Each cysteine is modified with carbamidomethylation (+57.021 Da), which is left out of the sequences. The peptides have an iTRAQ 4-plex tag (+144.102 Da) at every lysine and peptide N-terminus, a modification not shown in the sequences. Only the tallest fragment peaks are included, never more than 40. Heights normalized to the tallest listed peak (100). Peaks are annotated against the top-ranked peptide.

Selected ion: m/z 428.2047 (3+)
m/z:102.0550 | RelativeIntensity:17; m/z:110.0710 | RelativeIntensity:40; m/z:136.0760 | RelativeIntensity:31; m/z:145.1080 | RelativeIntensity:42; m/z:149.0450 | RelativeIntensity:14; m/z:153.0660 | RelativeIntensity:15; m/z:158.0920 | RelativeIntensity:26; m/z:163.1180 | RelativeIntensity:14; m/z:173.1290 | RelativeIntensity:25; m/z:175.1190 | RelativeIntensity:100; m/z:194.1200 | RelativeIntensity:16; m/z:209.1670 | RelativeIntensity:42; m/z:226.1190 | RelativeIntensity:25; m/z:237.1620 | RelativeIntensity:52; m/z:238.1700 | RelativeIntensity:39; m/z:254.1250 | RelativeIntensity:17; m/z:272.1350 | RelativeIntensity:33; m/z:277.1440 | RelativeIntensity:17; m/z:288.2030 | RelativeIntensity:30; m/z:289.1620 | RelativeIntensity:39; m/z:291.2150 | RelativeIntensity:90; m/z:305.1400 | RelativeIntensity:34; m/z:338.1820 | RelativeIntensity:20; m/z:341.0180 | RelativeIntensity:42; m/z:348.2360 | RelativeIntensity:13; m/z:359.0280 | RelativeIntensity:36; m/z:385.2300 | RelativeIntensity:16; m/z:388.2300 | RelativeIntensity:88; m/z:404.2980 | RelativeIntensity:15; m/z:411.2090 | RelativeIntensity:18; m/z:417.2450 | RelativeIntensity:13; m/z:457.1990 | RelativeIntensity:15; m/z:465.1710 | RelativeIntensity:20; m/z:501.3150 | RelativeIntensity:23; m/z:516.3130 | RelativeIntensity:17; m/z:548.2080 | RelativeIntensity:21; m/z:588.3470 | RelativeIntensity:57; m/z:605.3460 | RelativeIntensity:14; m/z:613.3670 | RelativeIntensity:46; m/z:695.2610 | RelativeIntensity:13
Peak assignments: 175.1190 is y1+ +R, 289.1620 is y2+ +N, 388.2300 is y3+ +V, 501.3150 is y4+ +L, 588.3470 is y5+ +S, 305.1400 is b1+ +C, 465.1710 is b2+ +C, 695.2610 is b4+ +TE, 158.0920 is y1-NH3+, 272.1350 is y2-NH3+, 548.2080 is b3-H2O+, 277.1440 is a1+, 102.0550 is E immonium, 145.1080 is tag ion
Peptide: CCTESLVNR [99%]
Modified residues: only the fixed ones
Molecular formula: C47[13C]3H87N16[15N]O18S2
Theoretical neutral mass: 1281.5927 Da
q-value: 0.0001
Precursor neutral mass: 1281.592 Da

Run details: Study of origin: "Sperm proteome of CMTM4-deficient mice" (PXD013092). This one is from Mus musculus. Pooled sperm proteins reduced with DTT, alkylated with iodoacetamide, trypsin digested overnight, iTRAQ labelled; analysed on a Q Exactive. The sample: material: sperm; itraq mix: Cmtm4 knockout and wild type. The protease used was trypsin. The instrument in this experiment was Q Exactive.